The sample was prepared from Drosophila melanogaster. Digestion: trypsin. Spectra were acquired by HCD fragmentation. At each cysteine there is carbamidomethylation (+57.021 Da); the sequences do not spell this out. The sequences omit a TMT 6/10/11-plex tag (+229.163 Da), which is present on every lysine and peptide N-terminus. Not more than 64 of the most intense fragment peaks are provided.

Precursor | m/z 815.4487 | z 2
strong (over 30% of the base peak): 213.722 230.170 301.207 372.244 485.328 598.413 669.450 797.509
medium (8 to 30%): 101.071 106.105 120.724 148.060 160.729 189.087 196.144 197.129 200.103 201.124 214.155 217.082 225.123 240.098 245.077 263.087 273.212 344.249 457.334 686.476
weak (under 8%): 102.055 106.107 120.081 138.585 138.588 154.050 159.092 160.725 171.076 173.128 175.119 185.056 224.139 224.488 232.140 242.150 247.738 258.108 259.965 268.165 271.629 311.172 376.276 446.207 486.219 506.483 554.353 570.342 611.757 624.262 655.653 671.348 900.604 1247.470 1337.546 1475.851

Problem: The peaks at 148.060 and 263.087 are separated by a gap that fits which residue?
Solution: Taking the difference yields 115.027, in agreement with aspartate (D), residue mass 115.027.

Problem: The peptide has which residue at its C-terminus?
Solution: Glutamate, i.e. E.

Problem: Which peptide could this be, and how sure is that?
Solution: AALLAQLSEQLDE
Certainty: 99%

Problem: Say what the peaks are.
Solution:
485.33	b_3
598.41	b_4
372.24	b_2
669.45	b_5
301.21	b_1
230.17	tag ion
797.51	b_6
189.09	int(SE-CO)
101.07	immonium Q
200.10	int(AQ)
457.33	a_3
263.09	y_2
344.25	a_2
148.06	y_1
214.16	int(QL-CO)
217.08	int(SE)
201.12	int(LS)
240.10	int(EQ-H2O)
273.21	a_1
245.08	y_2-H2O
102.06	immonium E
486.22	y_4-H2O
258.11	int(EQ)
242.15	int(QL)
173.13	int(LS-CO)